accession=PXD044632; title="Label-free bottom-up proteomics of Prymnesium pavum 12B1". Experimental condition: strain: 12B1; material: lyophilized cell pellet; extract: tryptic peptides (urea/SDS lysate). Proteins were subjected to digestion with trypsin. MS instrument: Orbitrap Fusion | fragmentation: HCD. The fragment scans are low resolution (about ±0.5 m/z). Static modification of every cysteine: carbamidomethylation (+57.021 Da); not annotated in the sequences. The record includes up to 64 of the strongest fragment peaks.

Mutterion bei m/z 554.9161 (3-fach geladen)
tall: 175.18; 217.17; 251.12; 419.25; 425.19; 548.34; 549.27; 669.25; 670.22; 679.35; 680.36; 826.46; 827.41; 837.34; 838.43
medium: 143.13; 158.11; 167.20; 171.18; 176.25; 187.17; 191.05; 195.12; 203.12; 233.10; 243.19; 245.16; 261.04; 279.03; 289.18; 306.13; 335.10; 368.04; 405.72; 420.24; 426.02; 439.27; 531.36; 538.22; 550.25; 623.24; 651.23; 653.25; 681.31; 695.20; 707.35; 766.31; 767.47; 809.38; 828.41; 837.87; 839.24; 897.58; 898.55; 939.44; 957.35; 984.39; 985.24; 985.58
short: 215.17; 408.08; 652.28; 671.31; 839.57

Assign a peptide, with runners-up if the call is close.
MLGHDDPAFMELMR
Match confidence: firm, 99%
Could also be: none

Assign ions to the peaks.
548.34 y(4)
679.35 y(5)
669.25 b(6)
826.46 y(6)
419.25 y(3)
549.27 y(4) isotope
175.18 y(1)
837.34 b(8)
670.22 b(6) isotope
217.17 a(2)
306.13 y(2)
420.24 y(3) isotope
289.18 y(2)-NH3
651.23 b(6)-H2O
984.39 b(9)
766.31 b(7)
531.36 y(4)-NH3
158.11 y(1)-NH3
335.10 b(6)²⁺
985.24 b(9) isotope
897.58 y(7)
245.16 b(2)
439.27 b(4)
898.55 y(7) isotope
652.28 b(6)-H2O isotope